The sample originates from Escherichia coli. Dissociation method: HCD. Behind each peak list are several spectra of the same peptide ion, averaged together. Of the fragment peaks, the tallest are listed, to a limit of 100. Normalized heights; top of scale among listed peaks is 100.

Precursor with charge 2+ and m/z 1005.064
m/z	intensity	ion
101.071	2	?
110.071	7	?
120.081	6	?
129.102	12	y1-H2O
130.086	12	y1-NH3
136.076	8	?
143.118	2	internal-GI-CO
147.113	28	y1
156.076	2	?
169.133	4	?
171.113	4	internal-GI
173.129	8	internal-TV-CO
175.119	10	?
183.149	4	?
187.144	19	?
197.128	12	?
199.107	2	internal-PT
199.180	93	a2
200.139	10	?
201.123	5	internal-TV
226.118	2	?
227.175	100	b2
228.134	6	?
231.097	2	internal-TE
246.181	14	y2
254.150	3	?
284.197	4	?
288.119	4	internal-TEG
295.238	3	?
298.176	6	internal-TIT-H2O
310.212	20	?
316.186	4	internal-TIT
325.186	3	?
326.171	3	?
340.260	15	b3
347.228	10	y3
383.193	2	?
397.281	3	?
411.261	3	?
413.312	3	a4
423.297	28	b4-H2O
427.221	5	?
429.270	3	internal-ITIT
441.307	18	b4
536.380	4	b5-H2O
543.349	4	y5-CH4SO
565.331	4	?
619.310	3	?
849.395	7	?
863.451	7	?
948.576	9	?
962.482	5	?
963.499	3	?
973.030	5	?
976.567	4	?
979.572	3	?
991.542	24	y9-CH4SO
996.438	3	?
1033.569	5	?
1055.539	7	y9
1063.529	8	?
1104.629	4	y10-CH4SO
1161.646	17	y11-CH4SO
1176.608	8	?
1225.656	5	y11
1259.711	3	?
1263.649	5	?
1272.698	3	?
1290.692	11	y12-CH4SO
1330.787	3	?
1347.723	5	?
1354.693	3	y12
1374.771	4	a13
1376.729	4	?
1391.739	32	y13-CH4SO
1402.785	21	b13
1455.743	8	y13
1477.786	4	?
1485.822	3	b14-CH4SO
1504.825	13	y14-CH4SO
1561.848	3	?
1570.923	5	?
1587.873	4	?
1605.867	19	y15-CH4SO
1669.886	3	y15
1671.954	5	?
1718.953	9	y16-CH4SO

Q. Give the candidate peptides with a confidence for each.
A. LIITITEGIPTLDM[+15.9949]LTVK, carrying a sodium ion in place of a proton (+21.982 Da) at an undetermined site (very strong, 98%)

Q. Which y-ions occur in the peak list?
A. y1, y2, y3, y9, y11, y12, y13 and y15.

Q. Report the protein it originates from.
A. Succinate--CoA ligase [ADP-forming] subunit alpha (sucD, P0AGE9), residues 92 to 109.